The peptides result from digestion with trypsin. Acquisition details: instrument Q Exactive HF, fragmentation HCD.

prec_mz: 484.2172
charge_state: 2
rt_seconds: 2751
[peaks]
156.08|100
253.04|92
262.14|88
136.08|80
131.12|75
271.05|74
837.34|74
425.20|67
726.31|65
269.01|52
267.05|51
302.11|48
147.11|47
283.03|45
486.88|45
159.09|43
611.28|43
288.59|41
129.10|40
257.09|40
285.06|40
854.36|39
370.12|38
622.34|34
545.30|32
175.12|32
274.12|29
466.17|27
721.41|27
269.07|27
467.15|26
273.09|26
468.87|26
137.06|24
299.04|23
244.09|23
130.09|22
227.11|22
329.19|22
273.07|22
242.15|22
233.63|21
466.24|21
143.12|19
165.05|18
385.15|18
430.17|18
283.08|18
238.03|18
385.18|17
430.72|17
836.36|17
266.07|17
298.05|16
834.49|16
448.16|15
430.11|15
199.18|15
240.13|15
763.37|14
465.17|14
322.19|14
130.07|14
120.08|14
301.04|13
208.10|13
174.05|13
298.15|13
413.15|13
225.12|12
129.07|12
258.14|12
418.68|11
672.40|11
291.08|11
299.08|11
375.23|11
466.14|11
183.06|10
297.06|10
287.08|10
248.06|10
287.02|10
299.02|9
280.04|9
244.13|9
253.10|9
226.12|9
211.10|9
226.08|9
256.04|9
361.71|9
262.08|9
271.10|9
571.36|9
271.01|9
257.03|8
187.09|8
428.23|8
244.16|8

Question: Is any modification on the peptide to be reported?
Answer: No reportable modification.

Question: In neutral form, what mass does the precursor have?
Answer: Neutral mass: 966.420 Da; formula: (m/z − 1.00728) × 2.

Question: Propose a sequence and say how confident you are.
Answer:
* IQDYDADK - 90%

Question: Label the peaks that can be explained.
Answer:
| m/z | ion |
|---|---|
| 262.14 | y2 |
| 136.08 | imm Y |
| 837.34 | y7-NH3 |
| 726.31 | y6 |
| 147.11 | y1 |
| 611.28 | y5 |
| 129.10 | y1-H2O |
| 854.36 | y7 |
| 130.09 | y1-NH3 |
| 242.15 | b2 |
| 836.36 | y7-H2O |
| 225.12 | b2-NH3 |
| 418.68 | y7-H2O^2 |
| 244.13 | y2-H2O |